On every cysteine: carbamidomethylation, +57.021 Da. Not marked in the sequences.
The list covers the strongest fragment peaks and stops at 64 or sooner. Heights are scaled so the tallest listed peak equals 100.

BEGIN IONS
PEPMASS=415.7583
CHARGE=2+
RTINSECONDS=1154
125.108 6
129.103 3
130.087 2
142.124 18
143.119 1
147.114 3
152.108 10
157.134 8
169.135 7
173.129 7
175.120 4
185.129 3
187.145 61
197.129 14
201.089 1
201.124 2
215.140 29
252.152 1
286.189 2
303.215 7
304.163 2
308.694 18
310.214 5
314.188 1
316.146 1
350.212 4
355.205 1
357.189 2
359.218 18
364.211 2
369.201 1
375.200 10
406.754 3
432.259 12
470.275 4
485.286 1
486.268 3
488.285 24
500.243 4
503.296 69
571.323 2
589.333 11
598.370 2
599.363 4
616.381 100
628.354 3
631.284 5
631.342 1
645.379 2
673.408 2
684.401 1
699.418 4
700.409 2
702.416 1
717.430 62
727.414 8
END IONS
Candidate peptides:
- LTLAERK: confident, 99%
Chemical formula: C36H67N11O11; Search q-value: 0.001; From protein: Large ribosomal subunit protein uL18 (LOC113492511, A0A7E5VBX4)
Fragment assignments:
616.381,y5
503.296,y4
717.430,y6
187.145,a2
215.140,b2
308.694,y5^2
359.218,y6^2
197.129,b2-H2O
432.259,y3
157.134,int(LA-CO)
303.215,y2
310.214,b3-H2O
699.418,y6-H2O
470.275,int(LAER)
350.212,y6-H2O^2
129.103,y1-H2O
147.114,y1
185.129,int(LA)
486.268,y4-NH3
406.754,precursor-H2O^2
700.409,y6-NH3
598.370,y5-H2O
286.189,y2-NH3
130.087,y1-NH3
357.189,int(AER)
684.401,b6
485.286,y4-H2O
201.089,int(AE)
252.152,y4^2

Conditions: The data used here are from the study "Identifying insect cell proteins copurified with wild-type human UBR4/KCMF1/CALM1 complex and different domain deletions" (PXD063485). Material from Trichoplusia ni was analysed. Sample details: strain: High Five cells; material: purified recombinant human UBR4/KCMF1/CALM1 complex with copurified insect proteins; extract: HisTrap affinity and size-exclusion purification. The protein sample was treated with trypsin for digestion. Fragment spectra were generated by HCD and measured on Orbitrap Exploris 480.